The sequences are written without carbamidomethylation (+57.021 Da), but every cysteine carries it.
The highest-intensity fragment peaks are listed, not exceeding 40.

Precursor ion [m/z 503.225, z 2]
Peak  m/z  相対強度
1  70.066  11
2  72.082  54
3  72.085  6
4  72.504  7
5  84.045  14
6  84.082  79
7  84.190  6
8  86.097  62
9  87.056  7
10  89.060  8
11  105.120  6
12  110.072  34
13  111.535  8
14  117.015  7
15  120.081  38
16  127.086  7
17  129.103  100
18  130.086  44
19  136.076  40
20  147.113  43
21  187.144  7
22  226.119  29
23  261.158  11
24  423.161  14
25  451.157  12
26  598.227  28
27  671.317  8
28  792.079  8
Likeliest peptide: [Gln->pyro-Glu]-QSDHFFNK
Confidence in the match: confident
Runners-up: -
Elemental formula: C46H60N12O14; Monoisotopic mass: 1004.4352 Da; Share of listed intensity explained: 61%; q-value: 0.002; Precursor neutral mass: 1004.435 Da
Marked peaks: 129.103 = y(1)-H2O | 84.082 = immonium K-NH3 | 130.086 = y(1)-NH3 | 147.113 = y(1) | 120.081 = immonium F | 110.072 = immonium H | 598.227 = b(5) | 423.161 = a(4) | 84.045 = a(1) | 451.157 = b(4) | 261.158 = y(2) | 87.056 = immonium N

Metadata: Sample conditions: organism: Helicobacter pylori. Peptides were generated by digestion with trypsin.